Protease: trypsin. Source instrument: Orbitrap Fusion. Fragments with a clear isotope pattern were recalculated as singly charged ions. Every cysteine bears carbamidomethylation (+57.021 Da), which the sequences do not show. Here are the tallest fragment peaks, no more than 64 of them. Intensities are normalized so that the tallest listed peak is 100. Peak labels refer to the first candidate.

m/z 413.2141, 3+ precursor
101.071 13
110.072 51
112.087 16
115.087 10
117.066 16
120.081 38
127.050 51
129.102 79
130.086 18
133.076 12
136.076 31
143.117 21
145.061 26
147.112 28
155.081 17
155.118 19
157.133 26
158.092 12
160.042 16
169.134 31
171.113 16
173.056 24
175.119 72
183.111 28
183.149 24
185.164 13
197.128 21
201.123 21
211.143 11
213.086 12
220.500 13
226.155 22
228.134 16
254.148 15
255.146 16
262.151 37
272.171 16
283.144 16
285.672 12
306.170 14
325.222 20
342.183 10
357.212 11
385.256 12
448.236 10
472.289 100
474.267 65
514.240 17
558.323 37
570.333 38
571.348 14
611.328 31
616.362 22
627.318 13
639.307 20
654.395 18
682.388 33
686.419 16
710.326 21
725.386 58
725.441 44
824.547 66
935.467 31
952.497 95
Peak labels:
y9: 952.497
y1: 175.119
y4: 474.267
H immonium: 110.072
y5: 611.328
y9-NH3: 935.467
a2: 145.061
b2: 173.056
IGG internal: 228.134
R-NH3 immonium: 112.087
y5^2: 306.170
b7: 627.318
y1-NH3: 158.092
y8^2: 448.236
Ranked matches:
  GDIGGINHGLER (confident, 99%)
Calculated monoisotopic mass: 1236.6211 Da
Mass error: -0.5 ppm
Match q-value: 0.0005
Neutral mass: 1236.620 Da
Residues whose order the peaks leave open: G1-D2, G5-N7, G9-E11